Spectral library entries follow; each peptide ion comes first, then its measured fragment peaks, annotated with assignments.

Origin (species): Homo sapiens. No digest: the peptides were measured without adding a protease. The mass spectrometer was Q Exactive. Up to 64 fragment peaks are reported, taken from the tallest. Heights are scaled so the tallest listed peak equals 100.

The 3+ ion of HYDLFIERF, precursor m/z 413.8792
	120.079 [81] immonium F
	121.065 [11]
	123.117 [6]
	127.075 [18]
	129.102 [18]
	131.071 [7]
	133.086 [45]
	135.080 [12]
	137.060 [10]
	139.075 [11]
	147.080 [7]
	151.075 [7]
	151.096 [9]
	153.055 [9]
	155.071 [18]
	166.086 [7] y1
	169.086 [9]
	177.091 [7]
	177.113 [12]
	179.107 [7]
	181.086 [10]
	195.102 [9]
	195.122 [11]
	199.097 [10]
	205.123 [10]
	223.097 [16]
	239.148 [6]
	243.122 [10]
	257.153 [11]
	261.151 [8]
	271.144 [33]
	273.133 [74] a2
	276.168 [10]
	279.123 [9]
	283.175 [8]
	285.148 [41]
	287.149 [10]
	297.132 [14]
	300.120 [21]
	301.131 [8] b2
	303.159 [100]
	310.202 [11]
	321.170 [16]
	322.187 [8] y2
	355.171 [8]
	363.032 [6]
	377.198 [29]
	395.066 [11]
	395.210 [35]
	396.124 [9]
	396.241 [6]
	398.150 [13] b3-H2O
	416.159 [22] b3
	417.247 [12]
	451.232 [26] y3
	492.233 [12]
	501.244 [8] a4
	529.240 [26] b4
	564.316 [62] y4
	569.345 [8]
	614.326 [8]
	658.393 [16]
	702.429 [8]
	885.950 [9]
Estimated confidence: near certain

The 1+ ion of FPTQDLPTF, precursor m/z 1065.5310
	129.102 [6]
	152.056 [4]
	199.108 [7]
	216.098 [4]
	217.133 [5] a2
	258.146 [5]
	309.157 [7] int(PTQ-H2O)
	325.187 [12]
	327.166 [19] int(PTQ)
	346.176 [5] b3
	357.176 [5] int(QDL)
	364.186 [22] y3
	412.221 [5]
	424.181 [21]
	442.193 [28] int(PTQD)
	451.231 [7]
	452.215 [5]
	456.226 [5] b4-H2O
	458.222 [5] int(TQDL)
	469.239 [6]
	474.235 [8] b4
	477.272 [11] y4
	494.649 [4]
	500.268 [5]
	504.247 [5]
	527.284 [7]
	537.266 [26]
	554.328 [9]
	555.275 [35] int(PTQDL)
	565.298 [10]
	571.248 [16] b5-H2O
	582.327 [34]
	589.262 [40] b5
	656.342 [6]
	657.327 [9]
	665.323 [6]
	666.311 [34]
	674.350 [73] a6
	677.400 [5]
	678.383 [5]
	681.347 [5]
	683.337 [6]
	684.335 [24] b6-H2O
	685.325 [9] b6-NH3
	695.407 [26]
	702.345 [100] b6
	779.397 [20]
	796.427 [9]
	799.400 [5] b7
	821.405 [4] y7
	824.451 [33]
	882.433 [5] b8-H2O
	891.481 [5]
	900.446 [9] b8
	918.457 [7] y8
	925.477 [5]
	926.455 [7]
	943.485 [15]
	1005.527 [53]
	1007.518 [5]
	1047.507 [12] p-H2O
	1106.552 [56]
	1108.535 [4]
	1124.558 [25]
Estimated confidence: near certain